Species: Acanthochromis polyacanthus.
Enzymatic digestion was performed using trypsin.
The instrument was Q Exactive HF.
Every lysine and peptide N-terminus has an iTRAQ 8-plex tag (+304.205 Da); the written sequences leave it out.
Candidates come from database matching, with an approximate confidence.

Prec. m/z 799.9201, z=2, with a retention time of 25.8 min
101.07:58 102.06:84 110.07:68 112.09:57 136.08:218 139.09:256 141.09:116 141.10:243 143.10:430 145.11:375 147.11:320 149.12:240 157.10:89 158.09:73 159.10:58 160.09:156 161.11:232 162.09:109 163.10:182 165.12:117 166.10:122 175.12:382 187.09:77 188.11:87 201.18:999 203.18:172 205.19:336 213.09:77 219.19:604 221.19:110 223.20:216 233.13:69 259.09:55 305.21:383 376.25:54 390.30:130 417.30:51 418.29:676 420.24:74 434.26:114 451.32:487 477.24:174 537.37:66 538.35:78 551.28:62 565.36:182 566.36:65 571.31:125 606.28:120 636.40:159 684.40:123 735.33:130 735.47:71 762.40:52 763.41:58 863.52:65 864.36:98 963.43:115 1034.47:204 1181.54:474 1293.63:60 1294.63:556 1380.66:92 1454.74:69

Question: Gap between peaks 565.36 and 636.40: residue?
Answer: The separation is 71.04, consistent with alanine (A) at residue mass 71.04.

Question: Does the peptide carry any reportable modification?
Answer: No modification to report.

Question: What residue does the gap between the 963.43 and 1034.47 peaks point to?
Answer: The spacing of 71.04 matches alanine (A), whose residue mass is 71.04.

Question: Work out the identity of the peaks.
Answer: y1 at 175.12, y4 at 477.24, y5 at 606.28, y6 at 735.33, y7 at 864.36, y8 at 963.43, y9 at 1034.47, y10 at 1181.54, b1 at 418.29, b2 at 565.36, b3 at 636.40, b4 at 735.47, y1-17 at 158.09, a1 at 390.30, a2 at 537.37, immonium E at 102.06, immonium R-17 at 112.09, intact tag at 305.21

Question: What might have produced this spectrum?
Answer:
  LFAVEEESNTR, 0.99

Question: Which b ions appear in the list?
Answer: b1, b2, b3 and b4.

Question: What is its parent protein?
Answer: Serine/threonine-protein kinase TBK1 (A0A3Q1FXK5), residues 70 to 80.

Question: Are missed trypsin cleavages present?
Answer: It has none.